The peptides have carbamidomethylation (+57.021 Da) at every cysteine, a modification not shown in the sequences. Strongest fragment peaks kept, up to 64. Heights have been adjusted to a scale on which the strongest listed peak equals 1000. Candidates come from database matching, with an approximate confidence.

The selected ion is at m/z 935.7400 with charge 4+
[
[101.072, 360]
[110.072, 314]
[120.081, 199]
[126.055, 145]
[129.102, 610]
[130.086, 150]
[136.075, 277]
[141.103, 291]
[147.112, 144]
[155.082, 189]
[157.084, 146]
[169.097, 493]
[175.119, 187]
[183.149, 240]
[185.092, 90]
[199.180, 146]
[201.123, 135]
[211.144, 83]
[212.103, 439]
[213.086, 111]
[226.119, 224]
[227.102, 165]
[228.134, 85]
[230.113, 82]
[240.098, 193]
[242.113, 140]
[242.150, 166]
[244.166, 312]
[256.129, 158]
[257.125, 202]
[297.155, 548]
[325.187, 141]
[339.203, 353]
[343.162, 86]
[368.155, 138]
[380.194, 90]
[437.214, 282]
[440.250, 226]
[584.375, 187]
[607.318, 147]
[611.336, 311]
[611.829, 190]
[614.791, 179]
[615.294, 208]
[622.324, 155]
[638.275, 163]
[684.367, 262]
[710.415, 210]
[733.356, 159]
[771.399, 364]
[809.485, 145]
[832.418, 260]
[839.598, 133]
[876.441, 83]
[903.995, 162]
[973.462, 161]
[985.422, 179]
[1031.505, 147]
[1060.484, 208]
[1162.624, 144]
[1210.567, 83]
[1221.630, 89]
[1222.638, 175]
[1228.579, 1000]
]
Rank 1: LIQQQVVTTASAPLQTPGAPNPAQVPASSDSPSQQPK with an M+1 precursor
Confidence in the match: good
Modifications: none
Bond coverage: 9 of 36
From protein: E1A-binding protein p400 (EP400, Q96L91)
Precursor neutral mass: 3738.931 Da (M+1 peak)
Residues whose order the peaks leave open: L1-V6, T8-V25, P26-A27, S29-D30, P32-Q35
Fragment ions: 147.112 y1, 244.166 y2, 684.367 y6, 771.399 y7, 973.462 y9, 1060.484 y10, 1228.579 y12, 614.791 y12^2+, 710.415 b6, 809.485 b7, 129.102 y1-H2O, 130.086 y1-NH3, 1210.567 y12-H2O, 199.180 a2, 212.103 internal ASA-H2O, 226.119 internal PGA, 230.113 internal ASA, 256.129 internal SAP, 297.155 internal PAQ, 325.187 internal QVP, 339.203 internal PLQ, 343.162 internal PASS, 380.194 internal APNP, 437.214 internal PGAPN, 440.250 internal PLQT, 607.318 internal PNPAQV, 101.072 imm(Q), 615.294 y12^2+ iso1

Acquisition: Material from Homo sapiens was analysed. Experimental condition: material: peripheral blood mononuclear cells; treatment: untreated control; extract: nuclear proteins; method: Q Exactive LC-MS/MS. Proteins were subjected to digestion with trypsin. Fragmented using HCD.